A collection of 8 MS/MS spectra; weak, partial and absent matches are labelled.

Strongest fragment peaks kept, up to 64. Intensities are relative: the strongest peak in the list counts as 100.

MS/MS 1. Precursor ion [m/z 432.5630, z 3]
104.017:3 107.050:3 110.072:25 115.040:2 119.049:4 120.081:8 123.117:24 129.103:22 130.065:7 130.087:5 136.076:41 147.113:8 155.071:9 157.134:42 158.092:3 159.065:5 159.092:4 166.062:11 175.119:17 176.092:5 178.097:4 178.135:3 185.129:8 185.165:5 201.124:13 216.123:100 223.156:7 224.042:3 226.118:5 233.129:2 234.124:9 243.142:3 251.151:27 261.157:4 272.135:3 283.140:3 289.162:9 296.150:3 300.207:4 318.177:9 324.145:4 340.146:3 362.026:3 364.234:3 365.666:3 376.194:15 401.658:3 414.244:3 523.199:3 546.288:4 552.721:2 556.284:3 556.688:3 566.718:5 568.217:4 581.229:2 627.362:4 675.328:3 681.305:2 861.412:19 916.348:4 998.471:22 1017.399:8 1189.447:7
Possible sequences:
1. ALLHWEDLGNK: 99%
Identified fragments:
ion	m/z
immonium H	110.072
y1-H2O	129.103
y1-NH3	130.087
y1	147.113
a2	157.134
immonium W	159.092
b2	185.129
y2	261.157
y3	318.177
internal LLH	364.234
y5	546.288
y9(2+)	556.284
internal HWED	568.217
y6	675.328
y7	861.412
y8	998.471

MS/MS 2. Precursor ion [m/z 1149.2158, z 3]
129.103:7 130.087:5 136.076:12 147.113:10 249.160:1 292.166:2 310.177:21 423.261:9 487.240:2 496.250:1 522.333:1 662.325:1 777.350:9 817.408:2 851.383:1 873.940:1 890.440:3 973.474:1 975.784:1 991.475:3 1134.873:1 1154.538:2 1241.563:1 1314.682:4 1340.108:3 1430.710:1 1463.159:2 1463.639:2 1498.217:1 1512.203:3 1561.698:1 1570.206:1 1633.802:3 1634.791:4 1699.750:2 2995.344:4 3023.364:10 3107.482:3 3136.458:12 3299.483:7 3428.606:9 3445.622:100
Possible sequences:
1. REAYAADITYSTNNELGFDYLRDNMVLYK: 99%
Identified fragments:
ion	m/z
y1-H2O	129.103
y1-NH3	130.087
immonium Y	136.076
y1	147.113
y2-H2O	292.166
y2	310.177
y3	423.261
b9-H2O(2+)	487.240
b9(2+)	496.250
y4	522.333
b6	662.325
b7	777.350
y13(2+)	817.408
y14(2+)	873.940
b8	890.440
b9-H2O	973.474
b9	991.475
b10	1154.538
b11	1241.563
y10	1314.682
b23(2+)	1340.108
b26(2+)	1512.203
y13	1633.802
b15	1699.750
b26	3023.364
b27	3136.458
b28	3299.483
p	3445.622

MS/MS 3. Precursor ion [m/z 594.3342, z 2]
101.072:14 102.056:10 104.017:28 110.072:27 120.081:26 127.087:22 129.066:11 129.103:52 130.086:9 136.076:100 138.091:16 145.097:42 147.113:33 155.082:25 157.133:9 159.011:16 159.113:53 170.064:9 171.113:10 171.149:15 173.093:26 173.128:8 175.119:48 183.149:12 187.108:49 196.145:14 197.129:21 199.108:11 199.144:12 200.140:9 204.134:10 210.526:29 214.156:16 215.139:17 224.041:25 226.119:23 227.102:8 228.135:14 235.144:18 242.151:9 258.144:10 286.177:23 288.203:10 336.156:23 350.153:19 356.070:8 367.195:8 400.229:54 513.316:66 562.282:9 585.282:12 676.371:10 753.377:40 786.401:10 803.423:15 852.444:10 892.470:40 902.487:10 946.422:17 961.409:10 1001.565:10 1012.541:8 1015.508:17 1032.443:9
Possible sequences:
1. SVVVQLTENAK: 99%
Identified fragments:
ion	m/z
immonium Q	101.072
immonium E	102.056
y1-H2O	129.103
y1-NH3	130.086
y1	147.113
a2	159.113
b2	187.108
y2-H2O	200.140
b3	286.177
y5	562.282
y7-NH3	786.401
y7	803.423
y8	902.487
y9	1001.565

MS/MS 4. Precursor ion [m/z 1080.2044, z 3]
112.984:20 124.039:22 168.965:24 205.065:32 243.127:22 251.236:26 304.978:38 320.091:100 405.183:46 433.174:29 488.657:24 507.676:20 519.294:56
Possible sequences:
1. GM[+15.9949]DIVIVTTANTDEEARELLTQVGM[+15.9949]PFQK: 60%
2. something unlisted: 40%
Identified fragments:
ion	m/z
b2	205.065
b3	320.091
a4	405.183
b4	433.174
y4	519.294

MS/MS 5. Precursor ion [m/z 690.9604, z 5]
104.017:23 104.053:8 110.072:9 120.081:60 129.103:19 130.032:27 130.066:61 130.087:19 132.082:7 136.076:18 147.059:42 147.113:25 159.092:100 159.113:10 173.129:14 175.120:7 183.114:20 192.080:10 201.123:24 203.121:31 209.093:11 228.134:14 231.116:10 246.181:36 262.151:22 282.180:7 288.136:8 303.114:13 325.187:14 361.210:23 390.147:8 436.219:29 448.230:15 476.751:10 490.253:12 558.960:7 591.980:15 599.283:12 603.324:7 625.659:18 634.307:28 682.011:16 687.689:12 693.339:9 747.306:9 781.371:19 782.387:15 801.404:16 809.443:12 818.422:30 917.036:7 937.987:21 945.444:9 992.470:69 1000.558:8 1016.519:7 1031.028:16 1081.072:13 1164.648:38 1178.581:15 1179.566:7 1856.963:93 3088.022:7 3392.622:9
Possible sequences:
1. TIREDTVHIVPHEFVTWVLSVC[+71.0371]QSLEDVK: 90%
Identified fragments:
ion	m/z
immonium H	110.072
immonium F	120.081
y1-H2O	129.103
y1-NH3	130.087
y1	147.113
immonium W	159.092
internal TV-CO	173.129
internal TV-H2O	183.114
internal TV	201.123
y2	246.181
internal TW	288.136
internal C[+71.0371]Q	303.114
y3	361.210
internal C[+71.0371]QS	390.147
b8(2+)	476.751
y4	490.253
b14(3+)	558.960
b15(3+)	591.980
y5	603.324
b16(3+)	625.659
b17(3+)	687.689
y7-NH3	801.404
y7	818.422
b16(2+)	937.987
y8	992.470
b17(2+)	1031.028
b10	1164.648
y10	1178.581
b16-H2O	1856.963

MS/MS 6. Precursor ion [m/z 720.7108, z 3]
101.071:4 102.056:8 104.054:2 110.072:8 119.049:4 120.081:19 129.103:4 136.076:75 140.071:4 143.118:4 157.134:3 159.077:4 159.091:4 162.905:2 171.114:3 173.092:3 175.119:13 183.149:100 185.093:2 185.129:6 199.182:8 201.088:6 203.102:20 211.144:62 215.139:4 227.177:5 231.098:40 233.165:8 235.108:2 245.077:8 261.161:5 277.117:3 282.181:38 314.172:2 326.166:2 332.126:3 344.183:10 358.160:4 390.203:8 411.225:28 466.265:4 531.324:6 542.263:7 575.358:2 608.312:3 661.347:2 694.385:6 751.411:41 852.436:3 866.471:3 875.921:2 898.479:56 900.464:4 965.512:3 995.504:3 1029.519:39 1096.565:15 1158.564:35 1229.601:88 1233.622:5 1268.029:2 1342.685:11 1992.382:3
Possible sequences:
1. TEILLEDIHTESGFSISIR: 99%
Identified fragments:
ion	m/z
immonium E	102.056
immonium H	110.072
immonium F	120.081
y1	175.119
a2	203.102
b2	231.098
b3-H2O	326.166
b3	344.183
y5	575.358
y11-H2O(2+)	608.312
y15(2+)	852.436
y8	866.471
y16-NH3(2+)	900.464
y17(2+)	965.512
y9	995.504
y10	1096.565
y11	1233.622

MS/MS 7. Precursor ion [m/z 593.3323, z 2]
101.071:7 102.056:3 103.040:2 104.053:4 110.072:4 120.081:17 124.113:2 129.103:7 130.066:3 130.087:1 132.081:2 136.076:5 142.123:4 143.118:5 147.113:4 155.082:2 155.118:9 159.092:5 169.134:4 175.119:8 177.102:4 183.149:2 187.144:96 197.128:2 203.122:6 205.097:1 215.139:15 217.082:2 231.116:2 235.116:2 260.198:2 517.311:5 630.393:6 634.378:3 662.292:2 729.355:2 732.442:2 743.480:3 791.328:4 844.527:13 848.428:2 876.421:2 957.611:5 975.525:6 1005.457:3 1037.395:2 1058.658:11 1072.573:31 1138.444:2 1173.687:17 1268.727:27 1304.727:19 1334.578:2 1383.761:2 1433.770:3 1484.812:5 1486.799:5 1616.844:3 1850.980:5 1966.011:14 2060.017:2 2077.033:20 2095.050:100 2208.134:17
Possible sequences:
1. IPGMDGIEILK: 90%
Identified fragments:
ion	m/z
immonium E	102.056
immonium M	104.053
y1-H2O	129.103
y1-NH3	130.087
y1	147.113
a2	183.149
y2	260.198
y9	975.525
y10	1072.573

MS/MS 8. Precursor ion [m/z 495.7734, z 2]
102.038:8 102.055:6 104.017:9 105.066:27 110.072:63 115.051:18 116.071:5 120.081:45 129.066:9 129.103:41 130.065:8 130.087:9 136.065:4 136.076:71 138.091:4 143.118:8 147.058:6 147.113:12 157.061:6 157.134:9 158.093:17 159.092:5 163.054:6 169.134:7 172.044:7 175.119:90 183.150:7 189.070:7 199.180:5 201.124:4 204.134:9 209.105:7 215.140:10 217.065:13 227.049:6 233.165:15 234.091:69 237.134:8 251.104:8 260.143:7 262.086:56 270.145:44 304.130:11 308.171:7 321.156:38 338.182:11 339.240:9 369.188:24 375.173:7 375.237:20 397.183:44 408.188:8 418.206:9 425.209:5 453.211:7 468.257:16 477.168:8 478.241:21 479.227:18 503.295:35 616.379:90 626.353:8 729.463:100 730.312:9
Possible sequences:
1. SC[+71.0371]IIQSLR: 90%
Identified fragments:
ion	m/z
y1-NH3	158.093
y1	175.119
a2	234.091
b2	262.086
b3	375.173
y3	375.237
y4	503.295
y5	616.379
y6	729.463

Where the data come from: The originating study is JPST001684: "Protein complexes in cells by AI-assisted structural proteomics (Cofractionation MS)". This sample is of Bacillus subtilis subsp. subtilis str. 168 origin. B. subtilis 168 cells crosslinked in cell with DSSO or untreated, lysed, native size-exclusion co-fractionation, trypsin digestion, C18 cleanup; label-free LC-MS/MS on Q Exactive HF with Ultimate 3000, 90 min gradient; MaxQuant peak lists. Digestion enzyme: trypsin.